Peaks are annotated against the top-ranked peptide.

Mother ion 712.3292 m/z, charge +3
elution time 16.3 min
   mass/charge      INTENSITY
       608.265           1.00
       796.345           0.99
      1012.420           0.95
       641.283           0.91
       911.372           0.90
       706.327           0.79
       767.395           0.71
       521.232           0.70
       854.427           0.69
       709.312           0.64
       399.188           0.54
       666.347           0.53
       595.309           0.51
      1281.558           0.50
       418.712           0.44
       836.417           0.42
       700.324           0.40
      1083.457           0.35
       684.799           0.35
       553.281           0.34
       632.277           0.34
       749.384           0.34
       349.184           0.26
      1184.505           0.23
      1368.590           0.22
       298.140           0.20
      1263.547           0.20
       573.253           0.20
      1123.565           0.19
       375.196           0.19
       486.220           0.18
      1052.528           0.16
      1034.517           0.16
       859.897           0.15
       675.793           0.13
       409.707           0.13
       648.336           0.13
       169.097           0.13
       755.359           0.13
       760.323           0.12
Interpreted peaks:
349.184	y3 +SSR
521.232	y5 +GD
608.265	y6 +S
709.312	y7 +T
796.345	y8 +S
911.372	y9 +D
1012.420	y10 +T
1083.457	y11 +A
1184.505	y12 +T
1281.558	y13 +P
641.283	y13++
1368.590	y14 +S
684.799	y14++
169.097	b2 +PA
298.140	b3 +E
399.188	b4 +T
595.309	b6 +PV
666.347	b7 +A
767.395	b8 +T
854.427	b9 +S
1052.528	b11 +PT
1123.565	b12 +A
1263.547	y13-H2O
632.277	y13-H2O++
675.793	y14-H2O++
859.897	y18-H2O++
648.336	b7-H2O
749.384	b8-H2O
836.417	b9-H2O
1034.517	b11-H2O
706.327	prec-H2O+++
486.220	internal PTATD
573.253	internal PTATDS
Possible sequences:
- PAETPVATSPTATDSTSGDSSR	very high, 99%
Formula: C85H139N25O39; Calculated mass: 2133.9662 Da; Share of listed intensity explained: 89%; Cleavages seen: 16 of 21; Organism: Homo sapiens; Order taken from the database: P1-A2, P5-V6, G18-D19, S20-R22

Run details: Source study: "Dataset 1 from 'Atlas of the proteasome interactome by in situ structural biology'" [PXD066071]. Biological source: Homo sapiens. Conditions of this sample: treatment: in situ SDA crosslinking with UV; fraction: SEC fraction 7. Proteins were digested with trypsin. Instrument used: Orbitrap Eclipse.